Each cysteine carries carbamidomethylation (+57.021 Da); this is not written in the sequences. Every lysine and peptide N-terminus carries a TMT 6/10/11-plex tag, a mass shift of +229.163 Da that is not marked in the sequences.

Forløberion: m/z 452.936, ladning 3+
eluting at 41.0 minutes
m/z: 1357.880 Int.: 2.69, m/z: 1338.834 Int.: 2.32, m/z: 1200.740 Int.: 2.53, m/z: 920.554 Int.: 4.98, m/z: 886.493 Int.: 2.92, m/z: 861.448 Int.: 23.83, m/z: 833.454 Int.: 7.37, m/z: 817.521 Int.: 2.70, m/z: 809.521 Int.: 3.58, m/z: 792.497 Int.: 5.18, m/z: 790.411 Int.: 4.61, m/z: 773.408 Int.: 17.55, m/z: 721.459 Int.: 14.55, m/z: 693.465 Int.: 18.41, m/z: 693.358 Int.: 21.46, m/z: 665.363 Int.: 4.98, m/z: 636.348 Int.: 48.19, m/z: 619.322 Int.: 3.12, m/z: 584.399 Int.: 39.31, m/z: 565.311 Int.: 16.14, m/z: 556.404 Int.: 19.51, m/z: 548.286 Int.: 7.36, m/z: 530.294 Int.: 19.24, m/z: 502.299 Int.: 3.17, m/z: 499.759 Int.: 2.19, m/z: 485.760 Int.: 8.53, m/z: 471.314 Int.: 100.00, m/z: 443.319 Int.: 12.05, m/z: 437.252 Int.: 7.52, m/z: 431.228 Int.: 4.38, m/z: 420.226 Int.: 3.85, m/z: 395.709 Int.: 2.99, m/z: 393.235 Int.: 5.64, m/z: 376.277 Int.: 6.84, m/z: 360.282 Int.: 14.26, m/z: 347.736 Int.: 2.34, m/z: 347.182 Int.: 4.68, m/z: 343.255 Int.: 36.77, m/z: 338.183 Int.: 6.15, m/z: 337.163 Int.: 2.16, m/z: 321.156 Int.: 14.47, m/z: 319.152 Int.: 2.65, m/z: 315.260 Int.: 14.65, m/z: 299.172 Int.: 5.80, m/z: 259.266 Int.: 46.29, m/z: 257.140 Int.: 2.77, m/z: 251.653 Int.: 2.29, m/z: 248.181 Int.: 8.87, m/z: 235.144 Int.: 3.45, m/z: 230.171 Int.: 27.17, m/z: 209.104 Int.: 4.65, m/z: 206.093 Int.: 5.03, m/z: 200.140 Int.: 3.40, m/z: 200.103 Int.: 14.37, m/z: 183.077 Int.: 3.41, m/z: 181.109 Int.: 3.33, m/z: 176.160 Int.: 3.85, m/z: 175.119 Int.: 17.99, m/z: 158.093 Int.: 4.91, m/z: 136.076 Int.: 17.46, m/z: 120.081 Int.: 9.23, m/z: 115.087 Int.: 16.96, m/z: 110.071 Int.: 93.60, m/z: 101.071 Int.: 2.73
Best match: IQLHAQVYR
Conf.: high
Alternative assignments: n/a
Modifications: only the fixed ones; Calculated monoisotopic mass: 1355.7877 Da; Matched intensity: 69%; Protein match: Spore coat protein F (cotF, P23261); Residues: 121-129; Species: Bacillus subtilis; Specificity: one end was not made by the enzyme; Order taken from the database: none
Fragment ions:
m/z: 1357.880 Int.: 2.69 none, m/z: 1338.834 Int.: 2.32 none, m/z: 1200.740 Int.: 2.53 none, m/z: 920.554 Int.: 4.98 b6+, m/z: 886.493 Int.: 2.92 y7+, m/z: 861.448 Int.: 23.83 none, m/z: 833.454 Int.: 7.37 none, m/z: 817.521 Int.: 2.70 none, m/z: 809.521 Int.: 3.58 none, m/z: 792.497 Int.: 5.18 b5+, m/z: 790.411 Int.: 4.61 none, m/z: 773.408 Int.: 17.55 y6+, m/z: 721.459 Int.: 14.55 b4+, m/z: 693.465 Int.: 18.41 a4+, m/z: 693.358 Int.: 21.46 none, m/z: 665.363 Int.: 4.98 none, m/z: 636.348 Int.: 48.19 y5+, m/z: 619.322 Int.: 3.12 y5-NH3+, m/z: 584.399 Int.: 39.31 b3+, m/z: 565.311 Int.: 16.14 y4+, m/z: 556.404 Int.: 19.51 a3+, m/z: 548.286 Int.: 7.36 y4-NH3+, m/z: 530.294 Int.: 19.24 none, m/z: 502.299 Int.: 3.17 none, m/z: 499.759 Int.: 2.19 none, m/z: 485.760 Int.: 8.53 none, m/z: 471.314 Int.: 100.00 b2+, m/z: 443.319 Int.: 12.05 a2+, m/z: 437.252 Int.: 7.52 y3+, m/z: 431.228 Int.: 4.38 none, m/z: 420.226 Int.: 3.85 y3-NH3+, m/z: 395.709 Int.: 2.99 none, m/z: 393.235 Int.: 5.64 none, m/z: 376.277 Int.: 6.84 none, m/z: 360.282 Int.: 14.26 none, m/z: 347.736 Int.: 2.34 none, m/z: 347.182 Int.: 4.68 none, m/z: 343.255 Int.: 36.77 b1+, m/z: 338.183 Int.: 6.15 y2+, m/z: 337.163 Int.: 2.16 int HAQ, m/z: 321.156 Int.: 14.47 y2-NH3+, m/z: 319.152 Int.: 2.65 none, m/z: 315.260 Int.: 14.65 a1+, m/z: 299.172 Int.: 5.80 int AQV, m/z: 259.266 Int.: 46.29 none, m/z: 257.140 Int.: 2.77 none, m/z: 251.653 Int.: 2.29 none, m/z: 248.181 Int.: 8.87 none, m/z: 235.144 Int.: 3.45 none, m/z: 230.171 Int.: 27.17 intact tag, m/z: 209.104 Int.: 4.65 int HA, m/z: 206.093 Int.: 5.03 none, m/z: 200.140 Int.: 3.40 none, m/z: 200.103 Int.: 14.37 int AQ, m/z: 183.077 Int.: 3.41 none, m/z: 181.109 Int.: 3.33 int HA-CO, m/z: 176.160 Int.: 3.85 none, m/z: 175.119 Int.: 17.99 y1+, m/z: 158.093 Int.: 4.91 y1-NH3+, m/z: 136.076 Int.: 17.46 immonium Y, m/z: 120.081 Int.: 9.23 none, m/z: 115.087 Int.: 16.96 none, m/z: 110.071 Int.: 93.60 immonium H, m/z: 101.071 Int.: 2.73 immonium Q

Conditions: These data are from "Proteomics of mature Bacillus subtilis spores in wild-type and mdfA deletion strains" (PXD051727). The sample originates from Bacillus subtilis PY79. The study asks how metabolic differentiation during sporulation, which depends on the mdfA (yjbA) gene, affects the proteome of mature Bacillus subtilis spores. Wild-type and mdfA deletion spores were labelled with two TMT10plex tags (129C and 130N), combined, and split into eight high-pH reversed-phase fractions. Recorded for this sample: strain: PY79; material: mature spores; extract: high pH reversed-phase peptide fraction; fraction: 6. enzyme=trypsin. The data come from Orbitrap Fusion.